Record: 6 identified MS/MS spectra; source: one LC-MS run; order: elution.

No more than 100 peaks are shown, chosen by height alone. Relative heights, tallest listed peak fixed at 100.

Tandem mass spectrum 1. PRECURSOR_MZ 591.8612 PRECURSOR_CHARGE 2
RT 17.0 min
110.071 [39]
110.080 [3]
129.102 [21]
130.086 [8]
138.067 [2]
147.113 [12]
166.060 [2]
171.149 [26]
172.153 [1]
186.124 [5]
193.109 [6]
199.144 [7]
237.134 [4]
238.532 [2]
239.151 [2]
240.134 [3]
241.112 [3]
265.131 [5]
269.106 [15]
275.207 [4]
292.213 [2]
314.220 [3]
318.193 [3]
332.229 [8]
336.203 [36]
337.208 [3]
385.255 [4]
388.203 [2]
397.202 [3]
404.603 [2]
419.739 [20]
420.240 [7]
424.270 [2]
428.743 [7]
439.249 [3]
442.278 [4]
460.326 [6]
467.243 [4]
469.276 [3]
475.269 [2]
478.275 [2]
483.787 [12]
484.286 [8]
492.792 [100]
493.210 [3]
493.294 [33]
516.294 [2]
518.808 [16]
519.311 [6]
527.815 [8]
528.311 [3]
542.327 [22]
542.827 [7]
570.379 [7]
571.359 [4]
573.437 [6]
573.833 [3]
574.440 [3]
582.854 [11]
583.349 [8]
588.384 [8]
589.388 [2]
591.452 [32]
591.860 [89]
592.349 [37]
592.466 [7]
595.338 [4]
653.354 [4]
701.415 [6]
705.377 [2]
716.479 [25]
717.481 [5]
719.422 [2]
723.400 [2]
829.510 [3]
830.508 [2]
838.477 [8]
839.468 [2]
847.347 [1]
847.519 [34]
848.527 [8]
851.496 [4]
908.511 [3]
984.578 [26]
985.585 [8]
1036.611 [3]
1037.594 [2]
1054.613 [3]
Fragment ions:
  492.792 y8^2
  591.860 prec^2
  110.071 immonium H
  336.203 b3
  847.519 y7
  493.294 y8^2 13C
  984.578 y8
  171.149 a2
  716.479 y6
  542.327 y9^2
  129.102 y1-H2O
  518.808 b9^2
  269.106 HM internal
  147.113 y1
  582.854 prec-H2O^2
  588.384 y5
  985.585 y8 13C
  332.229 y3
  848.527 y7 13C
  130.086 y1-NH3
  542.827 y9^2 13C
  199.144 b2
  519.311 b9^2 13C
  460.326 y4
  717.481 y6 13C
  186.124 KG internal
  571.359 y5-NH3
  237.134 VH internal
  467.243 b4
  385.255 KQK internal
  275.207 y2
  442.278 KQKG internal
  851.496 b7
  595.338 b5
  908.511 b8
  1036.611 b9
  314.220 y3-H2O
  241.112 HM-CO internal
  439.249 a4
  397.202 HMK internal
  337.208 b3 13C
  318.193 b3-H2O
  388.203 MKQ internal
  516.294 MKQK internal
  723.400 b6
  589.388 y5 13C
  172.153 a2 13C
Best match: VVHMKQKGKK [99%]
Monoisotopic mass: 1181.7067 Da; Explained intensity: 73%; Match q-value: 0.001; Organism: Homo sapiens; Stretches of unproven order: none

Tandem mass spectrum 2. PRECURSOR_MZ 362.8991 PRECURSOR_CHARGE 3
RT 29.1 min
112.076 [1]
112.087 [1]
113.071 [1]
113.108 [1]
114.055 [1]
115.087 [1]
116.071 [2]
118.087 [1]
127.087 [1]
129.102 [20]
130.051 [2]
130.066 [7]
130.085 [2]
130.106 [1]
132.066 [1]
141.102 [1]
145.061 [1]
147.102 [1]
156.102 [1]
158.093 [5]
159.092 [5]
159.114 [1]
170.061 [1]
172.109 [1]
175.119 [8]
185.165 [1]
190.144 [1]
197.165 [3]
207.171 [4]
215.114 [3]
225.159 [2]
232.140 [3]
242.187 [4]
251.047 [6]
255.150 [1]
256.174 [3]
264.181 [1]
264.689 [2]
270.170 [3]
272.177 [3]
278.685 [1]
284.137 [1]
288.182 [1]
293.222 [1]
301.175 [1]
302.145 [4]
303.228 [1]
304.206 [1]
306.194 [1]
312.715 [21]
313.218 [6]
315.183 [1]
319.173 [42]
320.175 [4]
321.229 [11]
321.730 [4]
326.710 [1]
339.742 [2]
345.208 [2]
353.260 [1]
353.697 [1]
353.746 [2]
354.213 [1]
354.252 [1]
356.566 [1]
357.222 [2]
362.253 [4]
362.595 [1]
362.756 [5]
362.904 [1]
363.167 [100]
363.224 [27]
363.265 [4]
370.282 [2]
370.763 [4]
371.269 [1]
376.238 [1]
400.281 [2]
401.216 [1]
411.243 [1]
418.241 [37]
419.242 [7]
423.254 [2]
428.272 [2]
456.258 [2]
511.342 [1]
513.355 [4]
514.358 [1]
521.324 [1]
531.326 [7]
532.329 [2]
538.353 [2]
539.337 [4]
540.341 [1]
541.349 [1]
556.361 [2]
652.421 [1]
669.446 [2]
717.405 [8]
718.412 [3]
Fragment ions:
  319.173 y3
  418.241 y4
  175.119 y1
  717.405 y6
  531.326 y5
  419.242 y4 13C
  158.093 y1-NH3
  159.092 immonium W
  320.175 y3 13C
  539.337 b4-NH3
  302.145 y3-NH3
  242.187 b2
  232.140 y2
  215.114 y2-NH3
  270.170 b4-NH3^2
  718.412 y6 13C
  428.272 b7^2
  357.222 prec-NH3^3
  538.353 b4-H2O
  423.254 y7^2
  669.446 b5
  556.361 b4
  532.329 y5 13C
  370.282 b3
  225.159 b2-NH3
  401.216 y4-NH3
  652.421 b5-NH3
  326.710 b5-NH3^2
  315.183 KW internal
  278.685 b4^2
  540.341 b4-NH3 13C
  112.087 immonium R-NH3
  145.061 SG internal
  541.349 LKWI internal
Best match: KLKWIVSGR [99%]
Monoisotopic mass: 1085.6709 Da; Explained intensity: 37%; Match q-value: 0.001; Organism: Homo sapiens; Stretches of unproven order: K1-L2

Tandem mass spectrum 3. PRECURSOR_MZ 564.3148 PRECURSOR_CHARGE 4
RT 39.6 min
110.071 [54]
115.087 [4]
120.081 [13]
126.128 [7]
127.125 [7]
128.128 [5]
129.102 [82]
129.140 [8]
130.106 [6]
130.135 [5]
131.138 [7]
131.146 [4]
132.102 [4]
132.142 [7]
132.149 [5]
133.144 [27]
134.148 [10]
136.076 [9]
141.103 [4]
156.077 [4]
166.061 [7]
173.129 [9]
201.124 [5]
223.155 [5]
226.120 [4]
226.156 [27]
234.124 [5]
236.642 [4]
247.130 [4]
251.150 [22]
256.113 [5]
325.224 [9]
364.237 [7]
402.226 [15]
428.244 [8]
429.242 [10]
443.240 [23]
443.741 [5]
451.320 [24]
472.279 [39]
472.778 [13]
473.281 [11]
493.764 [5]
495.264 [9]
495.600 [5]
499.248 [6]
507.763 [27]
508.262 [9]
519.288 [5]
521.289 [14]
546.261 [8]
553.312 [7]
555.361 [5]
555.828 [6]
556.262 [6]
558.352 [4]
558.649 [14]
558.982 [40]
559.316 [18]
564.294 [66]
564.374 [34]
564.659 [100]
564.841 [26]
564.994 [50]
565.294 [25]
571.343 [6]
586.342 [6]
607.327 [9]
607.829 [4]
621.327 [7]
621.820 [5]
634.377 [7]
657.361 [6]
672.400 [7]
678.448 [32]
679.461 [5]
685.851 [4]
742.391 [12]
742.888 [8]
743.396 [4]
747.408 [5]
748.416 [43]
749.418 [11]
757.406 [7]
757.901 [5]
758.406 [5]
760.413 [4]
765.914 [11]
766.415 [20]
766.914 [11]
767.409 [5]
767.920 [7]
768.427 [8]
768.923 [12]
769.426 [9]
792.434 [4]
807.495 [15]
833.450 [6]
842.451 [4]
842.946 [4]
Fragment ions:
  110.071 immonium H
  472.279 y4
  251.150 b2
  742.391 b13^2
  473.281 y4 13C
  325.224 VPK internal
  495.264 b13^3
  136.076 immonium Y
  742.888 b13^2 13C
  364.237 b3
  672.400 y6
  833.450 b15-H2O^2
  571.343 y5
  495.600 b13^3 13C
  223.155 a2
  842.946 b15^2 13C
  236.642 y4^2
  842.451 b15^2
  743.396 b13^2 13C2
  247.130 y2
Best match: LHLKGPKMKGDYDVTVPKVE [90%]
Monoisotopic mass: 2253.2191 Da; Explained intensity: 17%; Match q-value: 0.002; Organism: Homo sapiens; Stretches of unproven order: L1-H2, K4-D13, P17-K18, V19-E20

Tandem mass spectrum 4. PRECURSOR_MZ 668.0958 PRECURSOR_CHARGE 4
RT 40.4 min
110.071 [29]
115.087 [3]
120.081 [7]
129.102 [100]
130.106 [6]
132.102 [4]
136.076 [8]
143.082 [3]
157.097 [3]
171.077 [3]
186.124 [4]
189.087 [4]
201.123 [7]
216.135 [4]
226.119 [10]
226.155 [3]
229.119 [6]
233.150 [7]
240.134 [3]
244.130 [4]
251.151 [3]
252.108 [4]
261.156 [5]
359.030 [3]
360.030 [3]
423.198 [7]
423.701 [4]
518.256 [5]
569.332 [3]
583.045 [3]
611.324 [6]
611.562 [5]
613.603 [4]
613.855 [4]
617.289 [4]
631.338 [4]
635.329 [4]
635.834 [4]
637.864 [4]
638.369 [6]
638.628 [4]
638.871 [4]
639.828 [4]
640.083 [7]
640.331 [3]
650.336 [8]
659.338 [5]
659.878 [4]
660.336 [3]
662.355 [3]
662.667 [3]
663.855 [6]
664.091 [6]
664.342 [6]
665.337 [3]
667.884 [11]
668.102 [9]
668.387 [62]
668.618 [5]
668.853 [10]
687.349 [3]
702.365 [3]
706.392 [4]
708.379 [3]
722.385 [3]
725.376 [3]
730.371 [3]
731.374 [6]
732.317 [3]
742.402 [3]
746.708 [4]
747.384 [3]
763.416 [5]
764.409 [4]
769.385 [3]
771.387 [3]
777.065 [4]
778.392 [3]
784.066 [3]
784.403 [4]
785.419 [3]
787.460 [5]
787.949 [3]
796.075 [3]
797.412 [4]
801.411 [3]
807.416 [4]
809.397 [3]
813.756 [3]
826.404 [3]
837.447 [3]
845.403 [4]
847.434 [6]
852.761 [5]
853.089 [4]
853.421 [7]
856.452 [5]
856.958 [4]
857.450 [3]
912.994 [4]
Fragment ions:
  110.071 immonium H
  201.123 a2
  120.081 immonium F
  423.198 b7^2
  853.421 y22^3 13C2
  640.083 y22^4 13C
  233.150 y2
  638.369 y11^2 13C
  229.119 b2
  847.434 y15-H2O^2
  852.761 y22^3
  763.416 y13^2
  856.452 y15^2
  853.089 y22^3 13C
  638.871 y11^2 13C2
  132.102 y1
  244.130 b6^3
  637.864 y11^2
  784.403 b20^3 13C
  423.701 b7^2 13C
  706.392 y12^2
  856.958 y15^2 13C
  912.994 y16^2
  845.403 b7
  639.828 y22^4
  640.331 y22^4 13C2
  702.365 a6
  784.066 b20^3
  569.332 y10^2
  240.134 b4^2
  730.371 b6
Best match: IDLHNHDLGENHHLRVSFSKSTI [99%]
Monoisotopic mass: 2668.3470 Da; Explained intensity: 27%; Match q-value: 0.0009; Organism: Homo sapiens; Stretches of unproven order: L3-H4, N5-H6, G9-E10, L14-K20

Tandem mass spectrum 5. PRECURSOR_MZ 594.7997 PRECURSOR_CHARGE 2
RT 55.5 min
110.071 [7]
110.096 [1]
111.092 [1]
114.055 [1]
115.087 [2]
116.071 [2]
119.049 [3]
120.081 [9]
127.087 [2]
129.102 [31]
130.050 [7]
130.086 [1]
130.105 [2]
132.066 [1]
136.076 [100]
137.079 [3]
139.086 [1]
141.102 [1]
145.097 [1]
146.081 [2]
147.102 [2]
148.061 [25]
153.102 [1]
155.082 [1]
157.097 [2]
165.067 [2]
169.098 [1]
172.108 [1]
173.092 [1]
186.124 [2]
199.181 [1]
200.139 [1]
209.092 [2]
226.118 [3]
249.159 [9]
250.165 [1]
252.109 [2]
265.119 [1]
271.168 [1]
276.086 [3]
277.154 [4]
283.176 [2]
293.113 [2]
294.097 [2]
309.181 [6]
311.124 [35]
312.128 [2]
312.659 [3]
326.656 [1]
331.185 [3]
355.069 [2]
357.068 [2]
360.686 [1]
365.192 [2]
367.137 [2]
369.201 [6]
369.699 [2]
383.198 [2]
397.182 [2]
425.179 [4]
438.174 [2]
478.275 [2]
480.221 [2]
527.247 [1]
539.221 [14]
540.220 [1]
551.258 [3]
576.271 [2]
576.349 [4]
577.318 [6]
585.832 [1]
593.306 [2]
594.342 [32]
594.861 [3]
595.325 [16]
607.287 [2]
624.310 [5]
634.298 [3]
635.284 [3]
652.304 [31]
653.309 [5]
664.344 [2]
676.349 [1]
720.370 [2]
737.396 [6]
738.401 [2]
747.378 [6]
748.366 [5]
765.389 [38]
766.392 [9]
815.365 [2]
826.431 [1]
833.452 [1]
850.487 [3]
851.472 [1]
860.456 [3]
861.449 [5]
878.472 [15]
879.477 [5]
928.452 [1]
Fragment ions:
  136.076 immonium Y
  765.389 b7
  311.124 y2
  652.304 b6
  148.061 y1
  878.472 b8
  539.221 b5
  766.392 b7 13C
  249.159 LY-CO internal
  130.050 y1-H2O
  110.071 immonium H
  737.396 a7
  747.378 b7-H2O
  624.310 a6
  653.309 b6 13C
  748.366 b7-NH3
  879.477 b8 13C
  861.449 b8-NH3
  425.179 b4
  277.154 LY internal
  860.456 b8-H2O
  634.298 b6-H2O
  137.079 immonium Y 13C
  635.284 b6-NH3
  312.128 y2 13C
  478.275 HNLL internal
  397.182 a4
  367.137 DHN internal
  252.109 HN internal
  293.113 y2-H2O
  480.221 DHNL internal
  438.174 ADHN internal
  383.198 b7^2
  365.192 HNL internal
  738.401 a7 13C
  155.082 b2-H2O
  173.092 b2
  145.097 a2
  326.656 b6^2
  540.220 b5 13C
  250.165 LY-CO internal 13C
Best match: TADHNLLLYE [99%]
Monoisotopic mass: 1187.5823 Da; Explained intensity: 65%; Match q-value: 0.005; Organism: Homo sapiens; Stretches of unproven order: T1-A2, D3-H4

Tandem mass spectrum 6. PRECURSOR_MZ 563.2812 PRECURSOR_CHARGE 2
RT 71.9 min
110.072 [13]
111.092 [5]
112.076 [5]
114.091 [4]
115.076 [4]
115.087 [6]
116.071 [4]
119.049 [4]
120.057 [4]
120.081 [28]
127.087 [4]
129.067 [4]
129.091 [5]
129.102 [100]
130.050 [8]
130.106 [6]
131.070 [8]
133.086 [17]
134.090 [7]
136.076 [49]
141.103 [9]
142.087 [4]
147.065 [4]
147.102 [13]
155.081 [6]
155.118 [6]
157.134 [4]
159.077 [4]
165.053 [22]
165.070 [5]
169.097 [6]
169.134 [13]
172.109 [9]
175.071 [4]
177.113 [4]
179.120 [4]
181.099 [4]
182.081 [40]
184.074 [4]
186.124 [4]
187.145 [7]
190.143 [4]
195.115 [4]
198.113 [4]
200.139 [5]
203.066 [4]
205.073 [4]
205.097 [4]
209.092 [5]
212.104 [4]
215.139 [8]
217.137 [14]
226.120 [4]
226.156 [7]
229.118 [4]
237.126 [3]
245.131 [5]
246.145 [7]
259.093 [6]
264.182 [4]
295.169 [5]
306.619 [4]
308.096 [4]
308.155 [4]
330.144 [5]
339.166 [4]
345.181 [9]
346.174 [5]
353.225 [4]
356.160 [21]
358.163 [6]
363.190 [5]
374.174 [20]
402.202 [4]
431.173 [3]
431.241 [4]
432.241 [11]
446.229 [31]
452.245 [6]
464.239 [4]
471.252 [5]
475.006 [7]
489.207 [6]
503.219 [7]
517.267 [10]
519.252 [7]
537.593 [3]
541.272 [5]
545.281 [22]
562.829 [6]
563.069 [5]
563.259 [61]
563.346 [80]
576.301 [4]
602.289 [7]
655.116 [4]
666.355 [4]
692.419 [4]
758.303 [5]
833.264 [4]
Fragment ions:
  136.076 immonium Y
  182.081 y1
  356.160 b3-H2O
  374.174 b3
  217.137 a2
  503.219 b4
  602.289 b5
  358.163 EEV internal
  245.131 b2
  346.174 a3
  295.169 y2
Best match: LMEEVQTLY [99%]
Monoisotopic mass: 1124.5424 Da; Explained intensity: 18%; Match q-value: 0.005; Organism: Homo sapiens; Stretches of unproven order: L1-M2, Q6-T7

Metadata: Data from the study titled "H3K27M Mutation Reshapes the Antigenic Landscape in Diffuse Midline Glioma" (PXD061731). The sample was obtained from Homo sapiens. The study asks how the H3K27M histone mutation shapes HLA class I peptide presentation in paediatric diffuse midline glioma. Patient-derived H3K27M-mutant cell lines and isogenic lines with the mutant allele knocked out were profiled by immunopeptidomics, basal and after IFN-gamma stimulation. This subset holds the untreated BT245 parental and knockout samples, each as two acetonitrile fraction pools. Note that the peptides were measured with no protease digestion. The instrument in this experiment was Orbitrap Exploris 480; ions were fragmented by HCD.